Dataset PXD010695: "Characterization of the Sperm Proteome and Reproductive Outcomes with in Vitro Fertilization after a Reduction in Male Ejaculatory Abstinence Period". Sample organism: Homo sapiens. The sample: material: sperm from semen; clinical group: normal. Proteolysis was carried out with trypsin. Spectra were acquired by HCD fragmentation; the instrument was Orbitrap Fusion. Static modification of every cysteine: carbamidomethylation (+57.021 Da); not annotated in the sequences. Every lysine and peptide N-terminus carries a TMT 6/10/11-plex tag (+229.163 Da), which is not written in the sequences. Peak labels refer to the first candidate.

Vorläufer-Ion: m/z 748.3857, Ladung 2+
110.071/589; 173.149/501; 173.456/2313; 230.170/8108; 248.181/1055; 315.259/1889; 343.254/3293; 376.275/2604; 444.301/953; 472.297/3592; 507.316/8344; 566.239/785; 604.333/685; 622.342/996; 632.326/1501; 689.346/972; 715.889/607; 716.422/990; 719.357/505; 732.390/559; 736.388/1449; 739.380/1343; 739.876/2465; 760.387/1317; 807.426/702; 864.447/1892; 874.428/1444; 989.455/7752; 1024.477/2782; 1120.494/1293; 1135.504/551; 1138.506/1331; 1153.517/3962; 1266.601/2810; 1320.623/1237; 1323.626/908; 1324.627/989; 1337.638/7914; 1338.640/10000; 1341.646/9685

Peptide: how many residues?
The peptide is 9 residues long.

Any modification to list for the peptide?
No modifications to list.

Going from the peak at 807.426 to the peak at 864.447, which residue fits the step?
It works out to 57.021, which fits glycine (G) (residue mass 57.021).

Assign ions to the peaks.
mz,ion
230.170,tag ion
315.259,a1
343.254,b1
376.275,y1
444.301,a2
472.297,b2
507.316,y2
604.333,a3
622.342,y3
632.326,b3
689.346,b4
719.357,y4-NH3
732.390,a5
736.388,y4
739.380,parent-H2O^2
739.876,parent-NH3^2
760.387,b5
807.426,y5
864.447,y6
874.428,b6
989.455,b7
1024.477,y7
1120.494,b8
1135.504,y8-H2O
1153.517,y8

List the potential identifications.
LECGANDMK
Reliability: 99%